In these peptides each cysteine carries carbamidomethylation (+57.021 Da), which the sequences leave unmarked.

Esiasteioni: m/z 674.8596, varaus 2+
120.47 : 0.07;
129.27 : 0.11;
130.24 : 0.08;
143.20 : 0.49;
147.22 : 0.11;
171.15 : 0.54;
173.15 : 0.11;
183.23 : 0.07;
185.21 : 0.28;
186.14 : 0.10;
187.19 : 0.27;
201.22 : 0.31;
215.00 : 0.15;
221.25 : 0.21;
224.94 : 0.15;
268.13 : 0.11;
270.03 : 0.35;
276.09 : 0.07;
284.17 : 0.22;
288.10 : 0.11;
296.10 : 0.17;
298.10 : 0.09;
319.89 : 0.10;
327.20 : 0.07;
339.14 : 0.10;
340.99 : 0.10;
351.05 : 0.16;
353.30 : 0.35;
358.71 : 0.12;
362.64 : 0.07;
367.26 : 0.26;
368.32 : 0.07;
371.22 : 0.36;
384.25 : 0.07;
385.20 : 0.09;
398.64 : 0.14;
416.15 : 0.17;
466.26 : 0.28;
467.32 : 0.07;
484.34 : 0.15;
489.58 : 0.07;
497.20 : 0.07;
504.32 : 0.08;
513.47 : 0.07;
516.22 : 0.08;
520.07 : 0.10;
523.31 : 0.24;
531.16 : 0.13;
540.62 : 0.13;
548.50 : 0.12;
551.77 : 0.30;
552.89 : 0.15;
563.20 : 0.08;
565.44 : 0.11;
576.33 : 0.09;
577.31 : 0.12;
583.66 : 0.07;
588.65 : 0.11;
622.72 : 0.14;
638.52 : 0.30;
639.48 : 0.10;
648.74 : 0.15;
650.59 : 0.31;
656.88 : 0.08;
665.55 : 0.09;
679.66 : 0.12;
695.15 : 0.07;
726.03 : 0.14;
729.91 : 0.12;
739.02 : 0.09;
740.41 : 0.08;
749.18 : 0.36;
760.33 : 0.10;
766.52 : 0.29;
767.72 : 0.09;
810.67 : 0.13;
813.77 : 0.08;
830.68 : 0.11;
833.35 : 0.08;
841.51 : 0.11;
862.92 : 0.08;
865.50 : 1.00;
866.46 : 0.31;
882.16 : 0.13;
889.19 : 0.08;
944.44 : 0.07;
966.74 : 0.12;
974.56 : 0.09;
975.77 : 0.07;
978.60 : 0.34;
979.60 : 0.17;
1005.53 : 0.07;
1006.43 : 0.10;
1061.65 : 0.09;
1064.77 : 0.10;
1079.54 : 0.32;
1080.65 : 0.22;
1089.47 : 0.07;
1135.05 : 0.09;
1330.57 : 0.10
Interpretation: AVVTLVQDGDGFK
Match confidence: confident
Also possible: none
Modifications: none
Calculated monoisotopic mass: 1347.7034 Da
Error: +0.9 ppm
Matched intensity: 40%
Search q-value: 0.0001
Order not shown by the fragments: A1-V2, D10-F12
Ion assignments: 147.22 is y1+, 466.26 is y4+, 523.31 is y5+, 638.52 is y6+, 319.89 is y6++, 766.52 is y7+, 865.50 is y8+, 978.60 is y9+, 1079.54 is y10+, 540.62 is y10++, 171.15 is b2+, 270.03 is b3+, 371.22 is b4+, 484.34 is b5+, 353.30 is b4-H2O+, 565.44 is b6-H2O+, 143.20 is a2+, 639.48 is y6+ isotope, 767.72 is y7+ isotope, 866.46 is y8+ isotope, 979.60 is y9+ isotope, 1080.65 is y10+ isotope

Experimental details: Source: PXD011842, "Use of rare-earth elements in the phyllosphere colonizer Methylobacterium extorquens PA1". This sample is of Methylorubrum extorquens PA1 origin. Sample conditions: strain: PA1; material: bacterial cells. Enzymatic digestion was performed using trypsin. Tandem mass spectra were obtained on Orbitrap Fusion by means of HCD fragmentation. Low-resolution MS/MS; allow 0.5 m/z on fragment masses.